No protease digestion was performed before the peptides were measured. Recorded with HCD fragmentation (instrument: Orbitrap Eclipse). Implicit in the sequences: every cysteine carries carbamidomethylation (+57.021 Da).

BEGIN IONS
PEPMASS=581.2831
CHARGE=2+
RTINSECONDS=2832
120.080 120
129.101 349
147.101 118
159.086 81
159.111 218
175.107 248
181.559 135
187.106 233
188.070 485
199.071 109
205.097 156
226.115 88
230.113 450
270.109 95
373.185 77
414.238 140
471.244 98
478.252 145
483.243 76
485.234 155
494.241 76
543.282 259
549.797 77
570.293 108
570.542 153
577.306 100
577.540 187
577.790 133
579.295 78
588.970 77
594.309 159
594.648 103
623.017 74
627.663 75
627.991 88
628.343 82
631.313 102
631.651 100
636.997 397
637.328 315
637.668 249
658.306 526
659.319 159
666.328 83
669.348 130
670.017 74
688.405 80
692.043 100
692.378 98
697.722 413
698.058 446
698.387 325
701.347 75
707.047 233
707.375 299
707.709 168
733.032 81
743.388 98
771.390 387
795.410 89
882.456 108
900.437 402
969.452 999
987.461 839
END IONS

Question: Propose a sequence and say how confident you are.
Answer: KDAVEDLESVG
Confidence: 99%

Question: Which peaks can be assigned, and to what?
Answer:
mz,ion
175.107,y2
414.238,b4
543.282,b5
658.306,b6
771.390,b7
900.437,b8
987.461,b9
494.241,b9^2+
226.115,b2-H2O
969.452,b9-H2O
485.234,b9-H2O^2+

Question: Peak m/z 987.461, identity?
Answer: Ion: b9. m/z: 987.461. Corresponds to the first 9 residues (KDAVEDLES), charge 1+.

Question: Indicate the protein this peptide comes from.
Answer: Dermcidin (DCD, P81605), residues 85 to 95.